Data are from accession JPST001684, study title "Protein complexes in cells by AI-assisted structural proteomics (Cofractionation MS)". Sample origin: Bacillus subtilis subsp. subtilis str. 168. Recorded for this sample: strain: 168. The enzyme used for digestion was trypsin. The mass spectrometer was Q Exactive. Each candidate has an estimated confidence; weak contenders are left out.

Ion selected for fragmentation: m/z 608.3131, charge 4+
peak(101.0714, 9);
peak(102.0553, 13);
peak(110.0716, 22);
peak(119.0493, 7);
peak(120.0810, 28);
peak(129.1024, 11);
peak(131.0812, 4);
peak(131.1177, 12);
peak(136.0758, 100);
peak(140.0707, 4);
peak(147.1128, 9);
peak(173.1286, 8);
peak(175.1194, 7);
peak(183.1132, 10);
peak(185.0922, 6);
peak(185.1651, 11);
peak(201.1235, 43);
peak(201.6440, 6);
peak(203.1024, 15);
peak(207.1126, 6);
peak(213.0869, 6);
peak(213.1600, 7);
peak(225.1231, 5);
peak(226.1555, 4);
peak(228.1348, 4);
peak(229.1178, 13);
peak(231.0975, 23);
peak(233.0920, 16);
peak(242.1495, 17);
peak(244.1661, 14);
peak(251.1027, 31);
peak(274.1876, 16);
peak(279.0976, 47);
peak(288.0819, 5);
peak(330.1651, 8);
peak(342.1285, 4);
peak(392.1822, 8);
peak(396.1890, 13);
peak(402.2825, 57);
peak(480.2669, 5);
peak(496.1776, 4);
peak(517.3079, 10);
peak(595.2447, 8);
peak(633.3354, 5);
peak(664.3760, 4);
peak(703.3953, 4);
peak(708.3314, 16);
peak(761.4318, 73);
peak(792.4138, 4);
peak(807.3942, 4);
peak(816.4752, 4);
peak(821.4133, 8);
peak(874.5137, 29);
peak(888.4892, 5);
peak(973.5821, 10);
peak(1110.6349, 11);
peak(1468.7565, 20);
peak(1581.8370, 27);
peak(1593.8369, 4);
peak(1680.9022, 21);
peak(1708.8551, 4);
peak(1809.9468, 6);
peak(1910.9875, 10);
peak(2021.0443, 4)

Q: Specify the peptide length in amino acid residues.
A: 20 residues in total.

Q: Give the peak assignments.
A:
ion	m/z
immonium Q	101.0714
immonium E	102.0553
immonium H	110.0716
immonium F	120.0810
y1-H2O	129.1024
immonium Y	136.0758
y1	147.1128
internal-VL-CO	185.1651
internal-DL-CO	201.1235
y3++	201.6440
internal-TE-CO	203.1024
internal-TE-H2O	213.0869
internal-VL	213.1600
internal-LN	228.1348
internal-DL	229.1178
internal-TE	231.0975
internal-LQ	242.1495
a2	251.1027
b2	279.0976
internal-TEV	330.1651
b3	392.1822
y3	402.2825
internal-NEDH	496.1776
y4	517.3079
y5	664.3760
y6	761.4318
y7	874.5137
y8	973.5821
y9	1110.6349
y12	1468.7565
y13	1581.8370
y14	1680.9022
y15	1809.9468
y16	1910.9875
y17-H2O	2021.0443

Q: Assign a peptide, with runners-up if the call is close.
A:
  YDLQTEVLNEDHVLPFDVRK 99%